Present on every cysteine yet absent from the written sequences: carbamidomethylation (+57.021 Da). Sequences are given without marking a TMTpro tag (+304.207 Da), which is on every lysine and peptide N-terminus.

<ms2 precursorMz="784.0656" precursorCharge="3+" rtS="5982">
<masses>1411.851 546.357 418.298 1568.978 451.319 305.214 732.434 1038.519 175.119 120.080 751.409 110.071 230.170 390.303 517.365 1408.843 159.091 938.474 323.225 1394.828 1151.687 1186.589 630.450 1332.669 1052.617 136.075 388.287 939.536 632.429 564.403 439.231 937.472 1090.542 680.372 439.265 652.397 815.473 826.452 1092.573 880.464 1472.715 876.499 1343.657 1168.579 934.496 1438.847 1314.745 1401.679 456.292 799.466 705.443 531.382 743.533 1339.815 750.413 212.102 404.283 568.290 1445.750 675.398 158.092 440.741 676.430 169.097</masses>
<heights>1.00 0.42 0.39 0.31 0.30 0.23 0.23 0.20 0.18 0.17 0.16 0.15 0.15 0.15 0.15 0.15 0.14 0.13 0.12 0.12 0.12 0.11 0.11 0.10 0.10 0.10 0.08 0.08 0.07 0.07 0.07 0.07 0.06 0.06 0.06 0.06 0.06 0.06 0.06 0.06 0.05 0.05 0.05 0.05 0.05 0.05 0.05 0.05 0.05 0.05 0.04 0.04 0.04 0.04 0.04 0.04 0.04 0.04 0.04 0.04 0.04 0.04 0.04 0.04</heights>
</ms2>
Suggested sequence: LQWM[Oxidation]AGGTFTGEALQYTR, firm, 99%
Mass error: +0.1 ppm
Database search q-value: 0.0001
Protein match: Collagen alpha-1(VI) chain (Col6a1, Q04857)
Measured neutral mass: 2349.175 Da
Fragment ions: 120.080 is imm F; 136.075 is imm Y; 158.092 is y1-NH3+; 159.091 is imm W; 175.119 is y1+; 305.214 is cleaved tag; 390.303 is a1+; 418.298 is b1+; 439.231 is y3+; 546.357 is b2+; 680.372 is y5+; 732.434 is b3+; 751.409 is y6+; 815.473 is b4-CH4SO+; 937.472 is y8+; 1038.519 is y9+; 1343.657 is y12+

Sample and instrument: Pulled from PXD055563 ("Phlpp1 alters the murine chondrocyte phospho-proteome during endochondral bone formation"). The sample is from Mus musculus. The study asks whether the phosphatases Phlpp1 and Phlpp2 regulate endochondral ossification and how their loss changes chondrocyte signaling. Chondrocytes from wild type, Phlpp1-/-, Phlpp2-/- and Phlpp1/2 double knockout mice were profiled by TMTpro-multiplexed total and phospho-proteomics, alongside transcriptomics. Experimental condition: material: chondrocytes; extract: total protein (unenriched); fraction: 11. Digest: trypsin. Tandem mass spectra were obtained on Orbitrap Fusion Lumos.